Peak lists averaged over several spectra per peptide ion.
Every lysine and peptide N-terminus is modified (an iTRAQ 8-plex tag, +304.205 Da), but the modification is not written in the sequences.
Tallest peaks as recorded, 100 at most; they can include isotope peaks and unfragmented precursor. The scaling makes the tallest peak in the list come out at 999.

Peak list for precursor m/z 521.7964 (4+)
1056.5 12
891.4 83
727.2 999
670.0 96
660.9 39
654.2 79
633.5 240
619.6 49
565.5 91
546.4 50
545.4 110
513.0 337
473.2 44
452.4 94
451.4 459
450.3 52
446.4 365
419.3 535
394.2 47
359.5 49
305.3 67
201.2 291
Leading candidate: NVDFEFVHVELK (prob. 90%)
PTMs: only the fixed ones
Molecular formula: C83[13C]14H150N22[15N]2O26
Explained intensity: 34%
Backbone bonds with an ion: 4 of 11
Residues the ladder does not order: V2-D3, F4-F6, V7-L11
Annotated peaks: 451.4 y1; 419.3 b1; 633.5 b3; 1056.5 b6; 891.4 b5-H2O; 452.4 y1 13C

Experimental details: The sample derives from Arabidopsis thaliana. Fragmentation = CID. MS2 resolution: low (0.5 m/z tolerance).